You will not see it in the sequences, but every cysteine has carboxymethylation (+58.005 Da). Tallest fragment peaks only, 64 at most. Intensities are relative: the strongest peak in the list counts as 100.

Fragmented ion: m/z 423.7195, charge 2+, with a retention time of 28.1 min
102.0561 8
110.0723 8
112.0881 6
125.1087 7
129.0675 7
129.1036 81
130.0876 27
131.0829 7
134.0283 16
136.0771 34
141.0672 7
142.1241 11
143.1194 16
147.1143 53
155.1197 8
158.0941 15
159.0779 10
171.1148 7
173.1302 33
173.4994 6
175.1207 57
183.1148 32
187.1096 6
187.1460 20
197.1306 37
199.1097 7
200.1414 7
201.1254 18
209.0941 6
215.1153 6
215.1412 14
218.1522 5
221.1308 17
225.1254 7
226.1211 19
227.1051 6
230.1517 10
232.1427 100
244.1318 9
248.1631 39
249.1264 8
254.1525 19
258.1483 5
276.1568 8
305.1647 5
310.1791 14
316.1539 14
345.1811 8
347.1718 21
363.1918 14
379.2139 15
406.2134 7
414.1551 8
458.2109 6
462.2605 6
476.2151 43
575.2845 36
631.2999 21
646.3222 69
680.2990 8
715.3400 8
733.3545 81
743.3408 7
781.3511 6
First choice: LSAVEDGR, 99%
Theoretical neutral mass: 845.4243 Da; Precursor error: +0.2 ppm; Matched intensity: 49%; Bond coverage: 7 of 7; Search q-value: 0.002; Neutral mass: 845.424 Da; Order not shown by the fragments: none
Peak assignments: {"102.06": "E immonium", "112.09": "R-NH3 immonium", "131.08": "internal SA-CO", "141.07": "internal SA-H2O", "143.12": "internal AV-CO", "158.09": "y1-NH3", "159.08": "internal SA", "171.11": "internal AV", "173.13": "a2", "175.12": "y1", "183.11": "b2-H2O", "201.13": "b2", "215.12": "y2-NH3", "232.14": "y2", "254.15": "b3-H2O", "258.15": "internal SAV", "347.17": "y3", "476.22": "y4", "575.28": "y5", "646.32": "y6", "715.34": "y7-H2O", "733.35": "y7"}

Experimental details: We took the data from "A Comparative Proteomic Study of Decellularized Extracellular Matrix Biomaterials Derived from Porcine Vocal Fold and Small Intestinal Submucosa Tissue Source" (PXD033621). The sample derives from Sus scrofa. Sample details: material: small intestinal submucosa; treatment: decellularized (commercial). The peptides come from proteins digested with trypsin. The data come from Orbitrap Fusion.